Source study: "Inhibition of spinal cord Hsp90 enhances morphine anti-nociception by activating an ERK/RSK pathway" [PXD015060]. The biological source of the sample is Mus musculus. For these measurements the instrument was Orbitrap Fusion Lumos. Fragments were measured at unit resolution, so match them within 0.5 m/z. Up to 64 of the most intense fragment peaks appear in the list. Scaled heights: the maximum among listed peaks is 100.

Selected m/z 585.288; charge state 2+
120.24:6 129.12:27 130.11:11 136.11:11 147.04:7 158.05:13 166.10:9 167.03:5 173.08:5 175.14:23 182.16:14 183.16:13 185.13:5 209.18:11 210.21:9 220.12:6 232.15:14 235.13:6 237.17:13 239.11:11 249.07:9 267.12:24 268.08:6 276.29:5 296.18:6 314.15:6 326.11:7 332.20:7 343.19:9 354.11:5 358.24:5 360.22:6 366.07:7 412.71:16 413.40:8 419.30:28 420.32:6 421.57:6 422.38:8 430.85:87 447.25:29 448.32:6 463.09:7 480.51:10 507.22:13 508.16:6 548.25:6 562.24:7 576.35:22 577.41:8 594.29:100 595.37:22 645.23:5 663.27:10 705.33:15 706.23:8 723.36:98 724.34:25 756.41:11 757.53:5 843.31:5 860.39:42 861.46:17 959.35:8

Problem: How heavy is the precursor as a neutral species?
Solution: Neutral mass = 2 × (m/z − 1.00728) = 1168.561 Da.

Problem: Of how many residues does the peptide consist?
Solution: Residue count: 10.

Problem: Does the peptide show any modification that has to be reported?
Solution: Yes. Modification entry: ammonia loss on the N-terminus.

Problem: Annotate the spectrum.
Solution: 175.14 y1+ +R | 232.15 y2+ +G | 360.22 y3+ +Q | 507.22 y4+ +F | 594.29 y5+ +S | 723.36 y6+ +E | 860.39 y7+ +H | 430.85 y7++ | 959.35 y8+ +V | 480.51 y8++ | 447.25 b4+ | 663.27 b6+ +ES | 158.05 y1-NH3+ | 343.19 y3-NH3+ | 705.33 y6-H2O+ | 843.31 y7-NH3+ | 645.23 b6-H2O+ | 419.30 a4+ | 548.25 a5+ | 448.32 b4+ isotope | 508.16 y4+ isotope | 595.37 y5+ isotope | 706.23 y6-H2O+ isotope | 724.34 y6+ isotope | 861.46 y7+ isotope

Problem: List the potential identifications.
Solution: [Ammonia-loss]-QVVHESFQGR
Estimated probability: 0.99
Alternatives: none

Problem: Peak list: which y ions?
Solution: y1, y2, y3, y4, y5, y6, y7 and y8.

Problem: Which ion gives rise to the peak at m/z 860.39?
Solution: That's y7+ at m/z 860.39, in other words the last 7 residues (HESFQGR), charge 1+.

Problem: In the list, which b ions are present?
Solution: b4 and b6.

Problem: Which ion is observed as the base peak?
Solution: It is y5+ at m/z 594.29: the last 5 residues (SFQGR), charge 1+.